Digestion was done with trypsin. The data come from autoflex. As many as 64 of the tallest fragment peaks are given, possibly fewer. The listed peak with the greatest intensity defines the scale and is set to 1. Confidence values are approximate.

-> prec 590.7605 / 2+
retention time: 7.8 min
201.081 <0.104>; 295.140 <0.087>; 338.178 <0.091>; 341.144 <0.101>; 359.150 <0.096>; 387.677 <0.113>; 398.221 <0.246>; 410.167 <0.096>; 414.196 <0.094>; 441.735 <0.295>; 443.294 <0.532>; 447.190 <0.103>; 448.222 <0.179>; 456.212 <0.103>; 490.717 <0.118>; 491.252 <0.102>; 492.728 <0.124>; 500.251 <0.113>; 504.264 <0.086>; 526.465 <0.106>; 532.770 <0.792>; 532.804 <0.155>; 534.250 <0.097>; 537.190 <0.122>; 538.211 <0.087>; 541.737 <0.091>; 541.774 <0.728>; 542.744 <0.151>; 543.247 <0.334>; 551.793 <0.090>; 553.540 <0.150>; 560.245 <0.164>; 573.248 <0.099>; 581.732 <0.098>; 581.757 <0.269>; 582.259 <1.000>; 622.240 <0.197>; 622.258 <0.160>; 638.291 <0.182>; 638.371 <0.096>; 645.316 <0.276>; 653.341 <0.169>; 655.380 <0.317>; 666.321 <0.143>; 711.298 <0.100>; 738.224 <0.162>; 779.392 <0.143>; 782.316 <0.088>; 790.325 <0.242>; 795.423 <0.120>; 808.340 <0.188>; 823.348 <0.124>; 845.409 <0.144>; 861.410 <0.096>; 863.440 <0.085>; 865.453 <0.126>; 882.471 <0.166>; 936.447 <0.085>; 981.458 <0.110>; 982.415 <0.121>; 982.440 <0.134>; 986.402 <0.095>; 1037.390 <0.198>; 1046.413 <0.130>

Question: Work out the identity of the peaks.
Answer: 201.081 = b2 | 341.144 = b4-H2O | 359.150 = b4 | 398.221 = y8-H3PO4^2 | 441.735 = y9-H3PO4^2 | 443.294 = y4 | 490.717 = y9^2 | 541.774 = precursor-H3PO4^2 | 581.757 = precursor-H2O^2 | 582.259 = precursor-NH3^2 | 655.380 = y6 | 738.224 = b7 | 795.423 = y8-H3PO4 | 808.340 = b9-H3PO4 | 882.471 = y9-H3PO4 | 936.447 = b10-H3PO4

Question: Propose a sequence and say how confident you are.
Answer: EASAS(+79.97)PDPAKK - 0.95

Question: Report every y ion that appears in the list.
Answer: y4, y6 and y9.

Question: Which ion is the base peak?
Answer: The ion at m/z 582.259 is precursor-NH3^2, corresponding to the whole peptide after loss of ammonia.